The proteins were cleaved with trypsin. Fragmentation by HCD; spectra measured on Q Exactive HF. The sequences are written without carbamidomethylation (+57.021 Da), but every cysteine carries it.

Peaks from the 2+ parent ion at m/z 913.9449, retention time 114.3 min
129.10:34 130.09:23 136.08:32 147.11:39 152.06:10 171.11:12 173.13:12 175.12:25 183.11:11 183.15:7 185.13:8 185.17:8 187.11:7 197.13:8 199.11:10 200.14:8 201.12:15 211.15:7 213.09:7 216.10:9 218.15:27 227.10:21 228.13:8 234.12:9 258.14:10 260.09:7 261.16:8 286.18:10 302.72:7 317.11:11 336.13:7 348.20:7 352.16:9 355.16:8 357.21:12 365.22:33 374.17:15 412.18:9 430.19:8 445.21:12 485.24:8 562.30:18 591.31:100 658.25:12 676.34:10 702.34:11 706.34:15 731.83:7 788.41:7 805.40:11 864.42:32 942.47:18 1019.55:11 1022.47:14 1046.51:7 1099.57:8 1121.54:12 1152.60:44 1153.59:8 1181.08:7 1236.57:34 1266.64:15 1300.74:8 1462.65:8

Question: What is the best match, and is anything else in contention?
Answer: LGSGDMNPLHVDPEFAK
Assignment confidence: high

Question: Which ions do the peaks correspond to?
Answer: 591.31 (y_5) | 1152.60 (y_10) | 147.11 (y_1) | 129.10 (y_1-H2O) | 1236.57 (b_12) | 365.22 (y_3) | 218.15 (y_2) | 130.09 (y_1-NH3) | 227.10 (int. PE) | 942.47 (y_8) | 374.17 (int. PEF) | 706.34 (y_6) | 201.12 (y_2-NH3) | 1266.64 (y_11) | 1022.47 (b_10) | 658.25 (b_7-NH3) | 445.21 (int. PEFA) | 1121.54 (b_11) | 171.11 (b_2) | 317.11 (int. GSGD) | 805.40 (y_7) | 258.14 (b_3) | 199.11 (int. PE-CO) | 352.16 (int. HVD) | 412.18 (b_5-H2O) | 200.14 (y_2-H2O) | 430.19 (b_5) | 183.15 (int. PL-CO) | 213.09 (int. DP) | 348.20 (int. PLH) | 260.09 (int. SGD) | 211.15 (int. PL) | 731.83 (b_14^2+)

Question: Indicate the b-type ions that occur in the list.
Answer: b2, b3, b5, b10, b11, b12 and b14.

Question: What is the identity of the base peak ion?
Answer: Peak at m/z 591.31, assigned y_5: the last 5 residues (PEFAK), charge 1+.

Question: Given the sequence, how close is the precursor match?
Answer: The m/z calculates to 913.9407, so the error is +4.6 ppm.

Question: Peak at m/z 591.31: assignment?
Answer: That peak, m/z 591.31, is y_5: the last 5 residues (PEFAK), charge 1+.